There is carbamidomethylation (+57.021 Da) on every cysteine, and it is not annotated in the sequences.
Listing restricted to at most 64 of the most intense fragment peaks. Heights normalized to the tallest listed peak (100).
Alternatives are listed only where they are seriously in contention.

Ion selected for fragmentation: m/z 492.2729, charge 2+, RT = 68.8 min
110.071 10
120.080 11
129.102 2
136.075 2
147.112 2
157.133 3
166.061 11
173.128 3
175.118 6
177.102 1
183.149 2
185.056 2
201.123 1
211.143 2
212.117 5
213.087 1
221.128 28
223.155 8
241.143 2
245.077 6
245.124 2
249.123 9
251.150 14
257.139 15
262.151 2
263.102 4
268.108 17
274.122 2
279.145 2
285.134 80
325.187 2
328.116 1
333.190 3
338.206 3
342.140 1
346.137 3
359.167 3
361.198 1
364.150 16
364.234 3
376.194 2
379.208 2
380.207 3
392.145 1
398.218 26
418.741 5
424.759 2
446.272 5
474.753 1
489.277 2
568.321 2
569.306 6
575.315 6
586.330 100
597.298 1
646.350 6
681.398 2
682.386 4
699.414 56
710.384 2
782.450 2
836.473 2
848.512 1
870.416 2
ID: FHLPINSR (prob. 99%)
Modifications: none | Precursor error: -3.7 ppm | Matched intensity: 69% | Backbone bonds with an ion: 7 of 7 | Protein match: Transmembrane emp24 domain-containing protein 10 (TMED10, P49755) | Termini: one end was not made by the enzyme
Ions assigned: y1 (175.12) | y2 (262.15) | y3 (376.19) | y4 (489.28) | y5 (586.33) | y6 (699.41) | y7 (836.47) | y7^2+ (418.74) | b2 (285.13) | b3 (398.22) | y2-NH3 (245.12) | y3-NH3 (359.17) | y5-H2O (568.32) | y5-NH3 (569.31) | y6-H2O (681.40) | y6-NH3 (682.39) | b3-H2O (380.21) | a2 (257.14) | internal LP-CO (183.15) | internal LP (211.14) | internal HL-CO (223.16) | internal HL (251.15) | internal PIN (325.19) | imm. H (110.07) | imm. F (120.08)

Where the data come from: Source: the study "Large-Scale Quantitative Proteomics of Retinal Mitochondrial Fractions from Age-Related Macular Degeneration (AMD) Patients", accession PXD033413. The sample comes from Homo sapiens. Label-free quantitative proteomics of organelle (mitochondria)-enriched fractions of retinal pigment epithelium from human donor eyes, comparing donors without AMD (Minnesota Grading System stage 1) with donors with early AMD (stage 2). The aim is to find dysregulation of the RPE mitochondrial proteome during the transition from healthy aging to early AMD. Sample details: material: retinal pigment epithelium, organelle-enriched fraction; clinical group: no AMD (Minnesota Grading System stage 1). The proteins were cleaved with trypsin. Run on Orbitrap Fusion Lumos.